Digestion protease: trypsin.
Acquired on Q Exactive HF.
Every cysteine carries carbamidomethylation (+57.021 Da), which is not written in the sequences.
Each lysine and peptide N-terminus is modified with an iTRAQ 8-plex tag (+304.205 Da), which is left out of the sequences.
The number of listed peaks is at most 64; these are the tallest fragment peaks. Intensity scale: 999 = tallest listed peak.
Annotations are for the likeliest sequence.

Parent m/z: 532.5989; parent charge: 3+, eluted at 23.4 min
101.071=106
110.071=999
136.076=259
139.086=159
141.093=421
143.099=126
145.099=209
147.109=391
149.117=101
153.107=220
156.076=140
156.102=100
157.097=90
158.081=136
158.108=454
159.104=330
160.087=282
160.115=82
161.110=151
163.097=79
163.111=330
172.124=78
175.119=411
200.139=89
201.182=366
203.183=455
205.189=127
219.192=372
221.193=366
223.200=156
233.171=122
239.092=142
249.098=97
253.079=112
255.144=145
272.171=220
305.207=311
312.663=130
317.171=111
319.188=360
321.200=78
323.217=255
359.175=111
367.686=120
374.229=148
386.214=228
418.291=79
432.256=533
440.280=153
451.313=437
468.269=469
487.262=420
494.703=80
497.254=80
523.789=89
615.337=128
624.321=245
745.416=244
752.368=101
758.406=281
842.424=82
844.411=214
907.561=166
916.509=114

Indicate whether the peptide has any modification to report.
Modifications to report: none.

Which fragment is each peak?
y1 +R: 175.119
y2 +P: 272.171
y3 +N: 386.214
y4 +T: 487.262
y5 +H: 624.321
y5 2+: 312.663
y6 +Q: 752.368
b1 +Y: 468.269
b2 +F: 615.337
b4 +ND: 844.411
y2-NH3: 255.144
y6-H2O 2+: 367.686
a1: 440.280
Imm-Q: 101.071
Imm-H: 110.071
Imm-Y: 136.076

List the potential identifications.
YFNDQHTNPR
Posterior probability: 99%